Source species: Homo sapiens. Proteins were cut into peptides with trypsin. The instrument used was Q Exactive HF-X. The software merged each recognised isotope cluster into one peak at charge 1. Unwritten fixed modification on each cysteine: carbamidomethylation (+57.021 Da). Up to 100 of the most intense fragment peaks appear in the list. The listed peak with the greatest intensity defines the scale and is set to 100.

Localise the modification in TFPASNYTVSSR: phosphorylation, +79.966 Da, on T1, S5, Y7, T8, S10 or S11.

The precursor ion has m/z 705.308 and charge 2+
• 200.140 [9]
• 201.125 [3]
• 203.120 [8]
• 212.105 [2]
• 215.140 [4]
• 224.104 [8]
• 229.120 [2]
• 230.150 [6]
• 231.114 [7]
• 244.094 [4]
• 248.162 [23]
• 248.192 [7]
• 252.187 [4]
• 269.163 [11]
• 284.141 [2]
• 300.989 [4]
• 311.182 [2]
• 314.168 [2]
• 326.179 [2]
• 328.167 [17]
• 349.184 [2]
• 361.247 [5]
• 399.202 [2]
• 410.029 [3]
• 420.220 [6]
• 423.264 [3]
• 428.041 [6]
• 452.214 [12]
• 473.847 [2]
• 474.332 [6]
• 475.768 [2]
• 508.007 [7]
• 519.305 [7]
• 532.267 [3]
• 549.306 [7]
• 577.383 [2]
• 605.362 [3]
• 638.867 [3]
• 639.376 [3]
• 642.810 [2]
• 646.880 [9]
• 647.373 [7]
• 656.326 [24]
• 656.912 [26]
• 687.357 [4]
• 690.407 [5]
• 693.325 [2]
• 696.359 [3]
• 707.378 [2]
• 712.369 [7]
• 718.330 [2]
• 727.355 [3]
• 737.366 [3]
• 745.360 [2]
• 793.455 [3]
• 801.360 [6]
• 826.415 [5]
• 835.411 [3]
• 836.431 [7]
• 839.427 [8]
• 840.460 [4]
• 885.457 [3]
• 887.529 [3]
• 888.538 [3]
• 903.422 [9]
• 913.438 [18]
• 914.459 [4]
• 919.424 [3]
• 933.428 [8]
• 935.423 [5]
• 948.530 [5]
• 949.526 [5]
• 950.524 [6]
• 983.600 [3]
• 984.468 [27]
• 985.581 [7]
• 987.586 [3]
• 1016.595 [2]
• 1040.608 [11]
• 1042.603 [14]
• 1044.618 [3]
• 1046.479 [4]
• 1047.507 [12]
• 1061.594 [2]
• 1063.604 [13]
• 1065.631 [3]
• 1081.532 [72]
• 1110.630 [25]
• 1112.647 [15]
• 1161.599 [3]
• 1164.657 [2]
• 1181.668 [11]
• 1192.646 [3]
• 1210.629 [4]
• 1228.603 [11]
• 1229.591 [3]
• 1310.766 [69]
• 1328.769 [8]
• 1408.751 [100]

So it is T1: T(+79.97)FPASNYTVSSR. When tested against y8 at 913.438, y9 at 984.468 and y10 at 1081.532, the placement at T1 holds and the placement at S5 does not. The fragment evidence, y8 at 913.438, y9 at 984.468 and y10 at 1081.532, agrees with T1 but not with Y7. Fits T1, not T8: y8 at 913.438, y9 at 984.468 and y10 at 1081.532.

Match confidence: 99%
Peak identities:
- b2-H3PO4, 231.114
- b3-H3PO4, 328.167
- y3, 349.184
- b4-H3PO4, 399.202
- y5-NH3, 532.267
- y5, 549.306
- p-H3PO4++, 656.326
- y6, 712.369
- y7, 826.415
- y8, 913.438
- y9, 984.468
- y10, 1081.532
- y11, 1228.603